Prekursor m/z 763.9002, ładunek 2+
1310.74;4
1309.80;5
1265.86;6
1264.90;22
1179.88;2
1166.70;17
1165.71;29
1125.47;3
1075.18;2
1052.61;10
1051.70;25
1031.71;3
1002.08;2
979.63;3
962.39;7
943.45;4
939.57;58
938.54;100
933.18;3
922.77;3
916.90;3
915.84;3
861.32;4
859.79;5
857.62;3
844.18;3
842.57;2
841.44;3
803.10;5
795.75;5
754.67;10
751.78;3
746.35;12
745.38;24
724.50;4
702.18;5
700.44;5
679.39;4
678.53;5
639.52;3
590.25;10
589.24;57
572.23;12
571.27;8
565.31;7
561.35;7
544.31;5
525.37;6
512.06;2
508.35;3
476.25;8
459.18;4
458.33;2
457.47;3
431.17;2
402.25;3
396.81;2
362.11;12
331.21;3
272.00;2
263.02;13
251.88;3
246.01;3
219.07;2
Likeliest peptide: DM(ox)VNLPYIYAIAK, probability 99%
Calculated monoisotopic mass: 1525.7851 Da
Error: +0.5 ppm
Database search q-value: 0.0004
Order not shown by the fragments: D1-M2, A12-K13
Fragment ions: 938.54 [y8] | 939.57 [y8 13C] | 589.24 [b5] | 1165.71 [y10] | 1051.70 [y9] | 1264.90 [y11] | 1166.70 [y10 13C] | 263.02 [b2] | 572.23 [b5-NH3] | 362.11 [b3] | 590.25 [b5 13C] | 1052.61 [y9 13C] | 754.67 [prec-H2O++] | 476.25 [b4] | 571.27 [b5-H2O] | 565.31 [y5] | 561.35 [a5] | 962.39 [b8] | 1265.86 [y11 13C] | 1309.80 [b11] | 678.53 [y6] | 1310.74 [b11 13C] | 459.18 [b4-NH3] | 331.21 [y3] | 841.44 [y7] | 1125.47 [b9] | 402.25 [y4] | 842.57 [y7 13C]

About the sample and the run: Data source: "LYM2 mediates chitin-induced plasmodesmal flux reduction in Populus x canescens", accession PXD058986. This one is from Populus tremula x Populus alba. The study asks whether poplar LYM2 paralogs and PcLYM2-2 splice variants are made as proteins and bind chitin. Leaf protein extracts of soil-grown grey poplar were enriched on chitin magnetic beads, and the pull-downs were separated by SDS-PAGE, digested in-gel and analysed by LC-MS/MS; there is no control group. Conditions of this sample: strain: INRA 717-1B4; material: leaf; extract: chitin bead affinity pull-down, SDS-PAGE gel slice in-gel tryptic digest. enzyme=trypsin. The instrument used was LTQ Orbitrap Velos. MS2 resolution: low (0.5 m/z tolerance).